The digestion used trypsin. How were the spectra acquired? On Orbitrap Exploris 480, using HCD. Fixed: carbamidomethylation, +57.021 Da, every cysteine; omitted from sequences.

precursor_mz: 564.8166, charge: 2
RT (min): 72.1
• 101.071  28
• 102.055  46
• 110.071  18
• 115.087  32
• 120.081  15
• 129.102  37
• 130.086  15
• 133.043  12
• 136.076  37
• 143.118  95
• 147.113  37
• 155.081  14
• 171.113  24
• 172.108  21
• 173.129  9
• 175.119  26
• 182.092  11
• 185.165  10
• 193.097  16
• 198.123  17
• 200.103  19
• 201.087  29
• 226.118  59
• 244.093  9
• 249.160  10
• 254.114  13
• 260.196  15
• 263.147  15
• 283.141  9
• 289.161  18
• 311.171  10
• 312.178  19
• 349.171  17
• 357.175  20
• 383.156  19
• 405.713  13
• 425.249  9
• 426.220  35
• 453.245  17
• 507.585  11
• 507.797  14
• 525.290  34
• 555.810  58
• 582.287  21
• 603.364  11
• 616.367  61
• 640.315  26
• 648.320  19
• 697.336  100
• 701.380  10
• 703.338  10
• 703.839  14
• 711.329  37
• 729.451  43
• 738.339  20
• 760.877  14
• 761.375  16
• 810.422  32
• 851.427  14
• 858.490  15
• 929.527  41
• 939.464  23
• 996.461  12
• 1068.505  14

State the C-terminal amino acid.
Lysine, written K.

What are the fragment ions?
{"y(1)": 147.113, "y(2)": 260.196, "y(6)": 616.367, "y(7)": 729.451, "y(8)": 858.490, "y(9)": 929.527, "b(2)": 200.103, "y(1)-18": 129.102, "y(1)-17": 130.086, "b(2)-18": 182.092, "b(3)-17": 254.114, "b(4)-17": 383.156, "b(8)-18": 738.339, "b(9)-18": 851.427, "a(1)": 101.071, "a(2)": 172.108, "parent-18^2": 555.810, "int. GAD": 244.093, "int. LGAD": 357.175, "imm. E": 102.055}

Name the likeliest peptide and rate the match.
QAAELGADIIK 0.99
Apparently also in the isolation window: GLPQGGLEELGDVHNR (3+), giving b(2) 171.113, y(1) 175.119, y(2) 289.161, y(3) 426.220, b(5) 453.245, y(4) 525.290, y(5) 640.315, y(6) 697.336, y(7) 810.422, y(8) 939.464, y(9) 1068.505